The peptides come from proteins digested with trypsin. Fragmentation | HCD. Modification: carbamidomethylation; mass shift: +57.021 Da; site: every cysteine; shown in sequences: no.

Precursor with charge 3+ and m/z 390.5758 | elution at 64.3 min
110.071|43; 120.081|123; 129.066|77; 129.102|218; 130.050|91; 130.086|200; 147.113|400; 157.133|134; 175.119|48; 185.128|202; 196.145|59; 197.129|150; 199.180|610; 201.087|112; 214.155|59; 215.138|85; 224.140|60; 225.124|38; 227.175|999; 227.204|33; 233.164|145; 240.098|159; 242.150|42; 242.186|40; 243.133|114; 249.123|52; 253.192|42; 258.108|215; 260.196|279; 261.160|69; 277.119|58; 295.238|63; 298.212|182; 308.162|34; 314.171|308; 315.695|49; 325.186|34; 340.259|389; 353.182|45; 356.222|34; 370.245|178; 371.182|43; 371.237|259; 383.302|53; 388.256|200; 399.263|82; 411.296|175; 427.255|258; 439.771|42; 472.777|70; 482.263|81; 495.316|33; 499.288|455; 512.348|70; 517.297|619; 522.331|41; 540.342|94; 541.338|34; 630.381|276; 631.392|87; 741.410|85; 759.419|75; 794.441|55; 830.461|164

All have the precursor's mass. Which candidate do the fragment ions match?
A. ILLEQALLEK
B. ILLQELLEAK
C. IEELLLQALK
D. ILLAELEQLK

D, which is ILLAELEQLK. How many b and y ions does each candidate match? 4 for A, 4 for B, 3 for C and 12 for D.

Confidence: 99%
Fragment matches:
y1-H2O	129.102
y1-NH3	130.086
y1	147.113
internal LA-CO	157.133
internal LA	185.128
a2	199.180
internal AE	201.087
internal QL-CO	214.155
internal EL-CO	215.138
internal EL-H2O	225.124
b2	227.175
internal EQ-H2O	240.098
internal QL	242.150
y2-H2O	242.186
internal EL	243.133
internal EQ	258.108
y2	260.196
internal LLA	298.212
internal LAE	314.171
y5 2+	315.695
b3	340.259
y3-H2O	370.245
a4	383.302
y3	388.256
b4	411.296
internal LLAE	427.255
y4-H2O	499.288
y4	517.297
b5-H2O	522.331
b5	540.342
y5	630.381
y6-H2O	741.410
y6	759.419
y7	830.461